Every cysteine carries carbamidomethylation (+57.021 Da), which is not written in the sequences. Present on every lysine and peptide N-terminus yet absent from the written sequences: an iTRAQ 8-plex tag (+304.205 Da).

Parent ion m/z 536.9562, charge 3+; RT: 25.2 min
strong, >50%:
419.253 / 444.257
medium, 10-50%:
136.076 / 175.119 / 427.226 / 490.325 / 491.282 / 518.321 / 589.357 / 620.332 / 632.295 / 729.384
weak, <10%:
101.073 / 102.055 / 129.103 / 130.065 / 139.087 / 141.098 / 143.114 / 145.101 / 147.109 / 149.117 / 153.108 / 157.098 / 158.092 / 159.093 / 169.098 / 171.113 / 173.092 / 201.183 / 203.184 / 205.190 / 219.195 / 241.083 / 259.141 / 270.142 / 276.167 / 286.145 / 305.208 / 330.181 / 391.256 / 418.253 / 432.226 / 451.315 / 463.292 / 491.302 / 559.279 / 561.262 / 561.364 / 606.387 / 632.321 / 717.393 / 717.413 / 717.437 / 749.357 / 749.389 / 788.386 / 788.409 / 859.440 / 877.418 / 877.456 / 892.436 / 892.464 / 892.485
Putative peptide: NVAQYGLDPATR
ID confidence: very high
Modifications: only the fixed ones | Calculated mass: 1607.8574 Da | Precursor error: -6.6 ppm | Intensity explained: 65% | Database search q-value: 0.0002 | Protein match: Molecule interacting with CasL protein 1 (MICAL1, A0ABI7VWA0) | Protein positions: 493-504 | Measured neutral mass: 1607.847 Da
Matched peaks: 136.076 = Y immonium | 158.092 = y1-NH3 | 169.098 = int PA | 171.113 = int VA | 173.092 = int AT | 175.119 = y1 | 259.141 = y2-NH3 | 270.142 = int PAT | 276.167 = y2 | 330.181 = y3-NH3 | 391.256 = a1 | 419.253 = b1 | 427.226 = y4-NH3 | 444.257 = y4 | 490.325 = a2 | 518.321 = b2 | 559.279 = y5 | 561.364 = a3 | 589.357 = b3 | 717.413 = b4 | 729.384 = y7 | 892.436 = y8

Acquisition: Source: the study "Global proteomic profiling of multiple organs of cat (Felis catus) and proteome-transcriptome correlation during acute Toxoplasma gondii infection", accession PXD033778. Sample origin: Felis catus. Sample details: time: 7 days post-infection. The peptides come from proteins digested with trypsin. The spectra were recorded on TripleTOF 5600.